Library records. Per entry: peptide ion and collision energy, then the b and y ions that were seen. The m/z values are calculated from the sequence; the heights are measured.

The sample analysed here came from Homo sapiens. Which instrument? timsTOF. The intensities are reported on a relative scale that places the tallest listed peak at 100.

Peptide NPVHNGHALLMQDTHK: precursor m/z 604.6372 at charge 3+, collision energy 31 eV
(212.103,39) "b2"
(284.172,48) "y2"
(311.171,54) "b3"
(378.680,97) "b7 2+"
(380.176,54) "y6 2+"
(385.219,46) "y3"
(414.199,56) "b8 2+"
(448.230,40) "b4"
(470.741,56) "b9 2+"
(493.260,58) "y8 2+"
(500.246,34) "y4"
(527.283,100) "b10 2+"
(528.779,61) "y9 2+"
(562.273,40) "b5"
(592.803,46) "b11 2+"
(619.295,91) "b6"
(625.819,51) "y11 2+"
(628.305,73) "y5"
(682.841,69) "y12 2+"
(714.346,50) "b13 2+"
(751.370,65) "y13 2+"
(756.354,20) "b7"
(759.345,35) "y6"
(764.870,75) "b14 2+"
(800.904,26) "y14 2+"
(827.391,19) "b8"
(833.399,18) "b15 2+"
(849.431,28) "y15 2+"
(872.429,54) "y7"
(940.475,28) "b9"
(985.514,33) "y8"
(1053.559,25) "b10"
(1056.551,30) "y9"
(1193.609,33) "y10"
(1250.631,28) "y11"

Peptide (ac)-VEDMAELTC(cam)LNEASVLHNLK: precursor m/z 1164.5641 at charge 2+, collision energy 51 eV
(386.156,94) "b3"
(511.299,74) "y4"
(517.196,69) "b4"
(588.233,94) "b5"
(624.383,71) "y5"
(717.276,100) "b6"
(723.451,81) "y6"
(810.483,25) "y7"
(830.360,87) "b7"
(881.520,84) "y8"
(931.408,61) "b8"
(1010.563,68) "y9"
(1091.438,47) "b9"
(1124.606,36) "y10"
(1237.690,27) "y11"
(1397.721,50) "y12"
(1605.677,69) "b14"
(1611.852,40) "y14"

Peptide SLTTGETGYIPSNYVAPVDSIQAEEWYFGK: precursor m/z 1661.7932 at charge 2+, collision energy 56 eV
(514.266,83) "y4"
(700.345,100) "y5"
(910.415,54) "b9"
(958.430,91) "y7"
(1023.499,59) "b10"
(1583.759,44) "b15"

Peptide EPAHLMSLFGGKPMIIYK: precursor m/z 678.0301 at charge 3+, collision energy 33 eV
(310.176,81) "y2"
(423.260,36) "y3"
(446.770,84) "y7 2+"
(503.791,89) "y9 2+"
(536.344,29) "y4"
(548.283,36) "b5"
(577.326,99) "y10 2+"
(633.868,72) "y11 2+"
(634.826,85) "b12 2+"
(667.385,21) "y5"
(677.384,52) "y12 2+"
(683.353,19) "b13 2+"
(742.904,32) "y13 2+"
(764.438,40) "y6"
(766.355,73) "b7"
(799.446,90) "y14 2+"
(861.957,60) "b16 2+"
(879.439,43) "b8"
(949.554,69) "y8"
(952.020,100) "y17 2+"
(1006.575,86) "y9"
(1026.508,35) "b9"
(1083.529,25) "b10"
(1153.644,49) "y10"

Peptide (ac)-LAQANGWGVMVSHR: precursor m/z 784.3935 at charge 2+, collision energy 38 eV
(227.139,28) "b2"
(312.178,20) "y2"
(355.198,100) "b3"
(399.210,37) "y3"
(426.235,15) "b4"
(498.278,35) "y4"
(540.278,25) "b5"
(597.299,27) "b6"
(629.319,34) "y5"
(728.387,19) "y6"
(783.378,16) "b7"
(785.409,48) "y7"
(840.400,14) "b8"
(939.468,13) "b9"
(971.488,24) "y8"
(1028.509,21) "y9"
(1070.509,9) "b10"
(1142.552,20) "y10"
(1169.577,11) "b11"
(1213.589,20) "y11"
(1341.648,19) "y12"
(1393.668,11) "b13"
(1412.685,18) "y13"

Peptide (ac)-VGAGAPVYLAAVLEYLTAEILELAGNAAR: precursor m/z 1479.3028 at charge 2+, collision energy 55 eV
(317.193,30) "y3"
(327.166,42) "b4"
(398.203,37) "b5"
(488.258,49) "y5"
(559.295,31) "y6"
(594.325,66) "b7"
(672.379,24) "y7"
(801.421,32) "y8"
(870.472,17) "b9"
(941.509,29) "b10"
(1012.546,37) "b11"
(1111.615,34) "b12"
(1156.632,40) "y11"
(1224.699,50) "b13"
(1227.669,100) "y12"
(1328.717,30) "y13"

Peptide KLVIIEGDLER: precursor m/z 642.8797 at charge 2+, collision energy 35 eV
(242.186,22) "b2"
(304.162,25) "y2"
(341.255,47) "b3"
(417.246,37) "y3"
(454.339,33) "b4"
(532.273,5) "y4"
(567.423,25) "b5"
(589.294,66) "y5"
(696.465,16) "b6"
(718.337,90) "y6"
(753.487,4) "b7"
(831.421,100) "y7"
(868.514,27) "b8"
(944.505,98) "y8"
(981.598,11) "b9"
(1043.573,63) "y9"
(1110.641,7) "b10"
(1156.657,31) "y10"

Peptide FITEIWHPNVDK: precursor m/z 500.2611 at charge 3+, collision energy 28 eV
(362.207,65) "b3"
(475.251,40) "y4"
(504.767,57) "y8 2+"
(569.788,88) "b9 2+"
(572.304,80) "y5"
(619.812,100) "y10 2+"
(676.354,80) "y11 2+"
(676.835,83) "b11 2+"
(709.363,83) "y6"
(895.442,36) "y7"
(1008.526,43) "y8"

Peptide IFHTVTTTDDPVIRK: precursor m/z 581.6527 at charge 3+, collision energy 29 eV
(303.214,60) "y2"
(306.713,53) "y5 2+"
(364.227,35) "y6 2+"
(398.219,29) "b3"
(400.719,87) "b7 2+"
(416.298,53) "y3"
(421.740,93) "y7 2+"
(472.264,100) "y8 2+"
(499.266,79) "b4"
(508.756,56) "b9 2+"
(515.366,85) "y4"
(522.788,75) "y9 2+"
(573.312,62) "y10 2+"
(598.335,53) "b5"
(612.419,60) "y5"
(673.370,64) "y12 2+"
(699.382,62) "b6"
(720.872,78) "b13 2+"
(727.446,34) "y6"
(741.899,40) "y13 2+"
(800.430,33) "b7"
(815.433,47) "y14 2+"
(842.473,25) "y7"
(901.478,56) "b8"
(943.521,21) "y8"
(1016.505,44) "b9"
(1131.532,52) "b10"
(1145.616,29) "y10"
(1244.684,38) "y11"
(1345.732,58) "y12"